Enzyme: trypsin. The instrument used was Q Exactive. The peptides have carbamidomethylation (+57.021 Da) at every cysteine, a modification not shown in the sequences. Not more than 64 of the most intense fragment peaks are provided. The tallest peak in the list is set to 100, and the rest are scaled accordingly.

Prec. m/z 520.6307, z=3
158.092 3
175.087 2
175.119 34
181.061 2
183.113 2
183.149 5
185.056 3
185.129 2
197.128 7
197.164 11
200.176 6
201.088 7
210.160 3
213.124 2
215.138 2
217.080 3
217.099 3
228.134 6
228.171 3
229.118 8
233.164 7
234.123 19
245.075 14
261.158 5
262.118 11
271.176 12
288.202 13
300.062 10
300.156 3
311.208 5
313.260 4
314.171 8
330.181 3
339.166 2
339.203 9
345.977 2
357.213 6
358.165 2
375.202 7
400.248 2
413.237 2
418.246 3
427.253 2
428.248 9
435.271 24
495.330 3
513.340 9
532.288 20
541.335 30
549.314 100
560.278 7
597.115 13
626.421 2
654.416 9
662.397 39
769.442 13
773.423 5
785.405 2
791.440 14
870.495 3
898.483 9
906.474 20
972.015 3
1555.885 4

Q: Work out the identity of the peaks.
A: 175.12 y1 +R | 288.20 y2 +I | 435.27 y3 +F | 549.31 y4 +N | 662.40 y5 +I | 791.44 y6 +E | 906.47 y7 +D | 228.17 b2 +KV | 357.21 b3 +E | 428.25 b4 +A | 541.34 b5 +L | 654.42 b6 +L | 769.44 b7 +D | 898.48 b8 +E | 158.09 y1-17 | 418.25 y3-17 | 532.29 y4-17 | 773.42 y6-18 | 210.16 b2-18 | 339.20 b3-18 | 200.18 a2 | 513.34 a5 | 626.42 a6 | 870.50 a8 | 185.13 internal AL | 201.09 internal EA | 217.08 internal DE-28 | 228.13 internal IN | 229.12 internal VE | 233.16 internal FI-28 | 234.12 internal NF-28 | 245.08 internal DE | 261.16 internal FI | 262.12 internal NF | 300.16 internal VEA | 314.17 internal EAL | 375.20 internal INF | 413.24 internal VEAL | 427.25 internal EALL

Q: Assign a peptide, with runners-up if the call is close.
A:
- KVEALLDEINFIR 99%

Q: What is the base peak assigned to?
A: For m/z 549.314, the assignment is y4: the last 4 residues (NFIR), charge 1+.

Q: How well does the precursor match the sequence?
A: Taking 520.6312 as the calculated m/z, the error equals -1.0 ppm.

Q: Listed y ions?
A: y1, y2, y3, y4, y5, y6 and y7.